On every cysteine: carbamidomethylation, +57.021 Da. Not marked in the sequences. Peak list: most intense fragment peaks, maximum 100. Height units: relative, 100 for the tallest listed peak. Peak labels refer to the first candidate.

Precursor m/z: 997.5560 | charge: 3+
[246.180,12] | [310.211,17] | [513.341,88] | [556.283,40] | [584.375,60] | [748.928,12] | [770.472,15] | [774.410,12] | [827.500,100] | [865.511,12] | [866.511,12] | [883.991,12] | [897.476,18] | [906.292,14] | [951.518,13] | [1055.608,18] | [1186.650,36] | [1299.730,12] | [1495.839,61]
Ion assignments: 246.180 is y2, 310.211 is int. PVI, 513.341 is y5, 584.375 is y6, 770.472 is y8, 827.500 is y9, 865.511 is b8, 866.511 is b8 isotope, 1055.608 is y11, 1186.650 is y12, 1299.730 is y13, 1495.839 is y15
Shortlist:
#1 DLKPANILLDVDSTPVIMDLGSVAPAVVK [probable]
Mods: none
Elemental formula: C134H228N32O42S
Calculated mass: 2989.6410 Da
Precursor error: +1.7 ppm
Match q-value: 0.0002
Protein: non-specific serine/threonine protein kinase (NEZAVI_LOCUS9409, A0A9P0MR77)
Position in protein: 164-192
Order taken from the database: D1-L8, L9-T14, P15-V16, D19-L20, S22-V23, P25-V27, V28-K29

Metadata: The sample comes from Nezara viridula. The sample: material: salivary glands; sex and stage: mature female; extract: soluble protein extract, trypsin digest. For digestion, trypsin was used. Instrument: Q Exactive Plus.